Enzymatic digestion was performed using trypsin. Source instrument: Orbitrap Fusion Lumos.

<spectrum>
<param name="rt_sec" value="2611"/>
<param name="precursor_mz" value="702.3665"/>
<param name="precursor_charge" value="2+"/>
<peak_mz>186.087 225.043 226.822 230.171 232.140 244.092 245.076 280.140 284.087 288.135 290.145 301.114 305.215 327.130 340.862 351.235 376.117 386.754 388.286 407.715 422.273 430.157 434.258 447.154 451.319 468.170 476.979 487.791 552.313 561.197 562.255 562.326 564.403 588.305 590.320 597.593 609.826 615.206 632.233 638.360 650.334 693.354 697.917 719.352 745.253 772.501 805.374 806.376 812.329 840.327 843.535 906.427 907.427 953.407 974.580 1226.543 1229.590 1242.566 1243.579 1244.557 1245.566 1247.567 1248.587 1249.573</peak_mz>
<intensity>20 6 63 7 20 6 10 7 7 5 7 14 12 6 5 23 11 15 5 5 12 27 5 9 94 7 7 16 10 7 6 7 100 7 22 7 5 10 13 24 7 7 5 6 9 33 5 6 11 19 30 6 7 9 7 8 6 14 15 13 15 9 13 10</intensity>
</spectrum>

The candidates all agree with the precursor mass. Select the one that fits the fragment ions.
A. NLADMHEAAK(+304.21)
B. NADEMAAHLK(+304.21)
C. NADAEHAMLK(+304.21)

Candidate B. b and y ion matches: 2 for A, 16 for B and 8 for C.

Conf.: high
Fragment matches: 186.087 [b2] | 245.076 [int. DE] | 280.140 [int. AAH] | 284.087 [b3-NH3] | 301.114 [b3] | 305.215 [intact tag] | 376.117 [int. DEM] | 422.273 [y5 2+] | 430.157 [b4] | 447.154 [int. ADEM] | 451.319 [y1] | 487.791 [y6 2+] | 552.313 [y7 2+] | 561.197 [b5] | 564.403 [y2] | 609.826 [y8 2+] | 615.206 [b6-NH3] | 632.233 [b6] | 693.354 [parent-H2O 2+] | 772.501 [y4] | 812.329 [a8] | 840.327 [b8] | 843.535 [y5] | 953.407 [b9] | 974.580 [y6]